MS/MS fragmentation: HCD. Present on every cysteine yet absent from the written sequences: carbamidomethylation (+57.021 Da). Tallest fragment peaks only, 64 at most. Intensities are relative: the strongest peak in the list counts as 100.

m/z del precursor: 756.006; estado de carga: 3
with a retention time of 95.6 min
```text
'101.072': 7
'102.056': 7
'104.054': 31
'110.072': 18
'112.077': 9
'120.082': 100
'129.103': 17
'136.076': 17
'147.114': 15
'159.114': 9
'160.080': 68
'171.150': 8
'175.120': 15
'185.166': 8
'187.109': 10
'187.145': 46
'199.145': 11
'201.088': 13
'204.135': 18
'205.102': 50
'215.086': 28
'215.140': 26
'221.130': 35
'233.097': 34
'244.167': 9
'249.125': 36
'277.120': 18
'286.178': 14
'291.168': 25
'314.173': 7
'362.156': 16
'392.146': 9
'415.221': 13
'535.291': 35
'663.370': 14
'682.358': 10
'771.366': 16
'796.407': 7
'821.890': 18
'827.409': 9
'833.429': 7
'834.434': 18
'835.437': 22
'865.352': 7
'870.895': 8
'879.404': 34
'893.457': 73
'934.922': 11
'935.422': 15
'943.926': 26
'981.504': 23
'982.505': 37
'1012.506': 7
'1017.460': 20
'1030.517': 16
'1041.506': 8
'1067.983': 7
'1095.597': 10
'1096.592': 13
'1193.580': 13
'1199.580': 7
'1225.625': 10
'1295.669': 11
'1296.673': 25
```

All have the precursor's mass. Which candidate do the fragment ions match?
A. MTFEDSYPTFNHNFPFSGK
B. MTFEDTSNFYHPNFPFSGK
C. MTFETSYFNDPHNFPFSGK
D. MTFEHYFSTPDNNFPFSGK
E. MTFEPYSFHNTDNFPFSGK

B

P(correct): 99%
Annotation: 147.114: y1 +K; 204.135: y2 +G; 291.168: y3 +S; 535.291: y5 +PF; 682.358: y6 +F; 796.407: y7 +N; 893.457: y8 +P; 1030.517: y9 +H; 1193.580: y10 +Y; 771.366: y13 2+ +SNF; 821.890: y14 2+ +T; 879.404: y15 2+ +D; 943.926: y16 2+ +E; 1017.460: y17 2+ +F; 1067.983: y18 2+ +T; 233.097: b2 +MT; 129.103: y1-H2O; 187.109: y2-NH3; 1012.506: y9-H2O; 870.895: y15-NH3 2+; 934.922: y16-H2O 2+; 215.086: b2-H2O; 362.156: b3-H2O; 205.102: a2; 221.130: int TF-CO; 249.125: int TF; 277.120: int FE; 392.146: int FED; 102.056: imm. E; 104.054: imm. M; 110.072: imm. H; 120.082: imm. F; 136.076: imm. Y; 935.422: y16-H2O 2+ 13C